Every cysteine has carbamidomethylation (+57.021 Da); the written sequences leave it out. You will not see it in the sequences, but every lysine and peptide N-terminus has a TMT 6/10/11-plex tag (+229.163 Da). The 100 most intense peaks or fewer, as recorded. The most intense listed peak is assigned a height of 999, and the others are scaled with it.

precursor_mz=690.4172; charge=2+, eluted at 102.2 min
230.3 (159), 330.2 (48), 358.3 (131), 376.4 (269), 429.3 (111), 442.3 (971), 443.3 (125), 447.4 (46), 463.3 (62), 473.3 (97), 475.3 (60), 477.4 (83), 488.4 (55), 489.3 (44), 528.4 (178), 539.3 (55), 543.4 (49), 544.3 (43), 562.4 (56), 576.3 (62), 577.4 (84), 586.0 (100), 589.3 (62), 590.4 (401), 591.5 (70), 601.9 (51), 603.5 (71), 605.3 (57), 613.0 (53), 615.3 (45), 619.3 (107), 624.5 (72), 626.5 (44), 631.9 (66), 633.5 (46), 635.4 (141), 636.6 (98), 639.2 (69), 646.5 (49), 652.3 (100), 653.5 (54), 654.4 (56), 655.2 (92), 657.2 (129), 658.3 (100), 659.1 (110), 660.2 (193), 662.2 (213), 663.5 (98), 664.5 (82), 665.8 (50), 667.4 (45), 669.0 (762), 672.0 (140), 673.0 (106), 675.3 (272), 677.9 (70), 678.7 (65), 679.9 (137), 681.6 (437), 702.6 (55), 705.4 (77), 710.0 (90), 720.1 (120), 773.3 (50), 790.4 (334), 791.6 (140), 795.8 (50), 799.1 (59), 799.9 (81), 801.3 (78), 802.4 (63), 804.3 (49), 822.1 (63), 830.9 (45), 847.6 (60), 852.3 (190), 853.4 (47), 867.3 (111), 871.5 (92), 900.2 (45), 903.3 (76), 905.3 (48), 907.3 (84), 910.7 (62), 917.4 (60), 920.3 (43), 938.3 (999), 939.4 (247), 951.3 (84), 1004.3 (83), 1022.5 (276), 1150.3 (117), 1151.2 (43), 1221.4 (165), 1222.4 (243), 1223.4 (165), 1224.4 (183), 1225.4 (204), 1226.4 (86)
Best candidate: QAVFDLTK 0.99
PTMs: only the fixed ones; Calculated monoisotopic mass: 1378.8226 Da; Precursor error: -2.0 ppm; Bonds covered: 7 of 7; Protein's organism: Homo sapiens; Neutral mass: 1378.820 Da; Stretches of unproven order: none
Peak identities: 681.6: prec-H2O 2+, 590.4: y3, 790.4: b5, 1022.5: y7, 675.3: b4, 376.4: y1, 852.3: y5, 528.4: b3, 358.3: b1, 429.3: b2, 477.4: y2, 705.4: y4, 591.5: y3 isotope, 330.2: a1, 853.4: y5 isotope

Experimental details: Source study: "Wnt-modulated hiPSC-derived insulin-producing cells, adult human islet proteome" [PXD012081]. Sample organism: Homo sapiens. The sample: run type: fraction series; material: hiPSC-derived pancreatic endocrine cells and adult pancreatic islets (mixed in TMT pool); extract: basic pH reversed-phase peptide fraction. Enzymatic digestion was performed using trypsin. The fragmentation method was CID, and the measurements were made on Orbitrap Fusion. Fragment m/z values are accurate only to about 0.5.